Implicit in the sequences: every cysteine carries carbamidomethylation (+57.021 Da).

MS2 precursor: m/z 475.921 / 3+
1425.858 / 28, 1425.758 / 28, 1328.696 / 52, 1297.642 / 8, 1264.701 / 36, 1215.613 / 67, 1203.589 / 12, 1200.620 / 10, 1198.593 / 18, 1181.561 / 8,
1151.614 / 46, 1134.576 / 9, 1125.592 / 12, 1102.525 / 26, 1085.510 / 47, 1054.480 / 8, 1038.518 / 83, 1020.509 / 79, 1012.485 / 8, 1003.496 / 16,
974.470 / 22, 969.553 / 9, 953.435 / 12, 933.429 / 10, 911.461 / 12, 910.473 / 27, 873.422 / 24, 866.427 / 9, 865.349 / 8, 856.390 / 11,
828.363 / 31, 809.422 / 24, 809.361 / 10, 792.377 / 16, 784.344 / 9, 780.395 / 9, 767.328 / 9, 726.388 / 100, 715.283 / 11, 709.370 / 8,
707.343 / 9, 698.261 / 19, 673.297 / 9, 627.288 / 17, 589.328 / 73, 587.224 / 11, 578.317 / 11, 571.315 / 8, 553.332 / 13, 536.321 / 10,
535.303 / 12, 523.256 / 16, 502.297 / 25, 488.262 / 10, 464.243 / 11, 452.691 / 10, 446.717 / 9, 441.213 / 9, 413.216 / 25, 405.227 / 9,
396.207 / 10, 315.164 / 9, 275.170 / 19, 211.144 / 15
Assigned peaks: y3 = 275.17; y5 = 502.30; y6 = 589.33; y7 = 726.39; y8 = 873.42; y9 = 974.47; y10 = 1102.53; y11 = 1215.61; y12 = 1328.70; b2 = 211.14; b5 = 553.33; y6-H2O = 571.32; y8-CH4SO = 809.42; y8-NH3 = 856.39; y9-CH4SO = 910.47; y10-NH3 = 1085.51; y11-CH4SO = 1151.61; y11-NH3 = 1198.59; y12-CH4SO = 1264.70; prec = 1425.76; int. SNL = 315.16
Putative peptide: PLIQTM[Oxidation]HSNLAGK (99%)
Mods: oxidation on M6
Elemental formula: C61H104N18O19S
Matched intensity: 51%
Cleavages seen: 9 of 12
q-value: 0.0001
From protein: Polyadenylate-binding protein (Pabpc4, Q6PHQ9)
Organism: Mus musculus
Order taken from the database: N9-L10, A11-K13

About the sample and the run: The sample analysed here came from Mus musculus. Conditions of this sample: treatment: proximity-dependent biotinylation of Lima1 interactors; extract: anti-biotin antibody enrichment of biotinylated peptides. Proteolytic enzyme: trypsin. The peptides were measured on timsTOF Pro. Peaks come from MaxQuant's processed lists, in which most multiply charged fragments are given as 1+.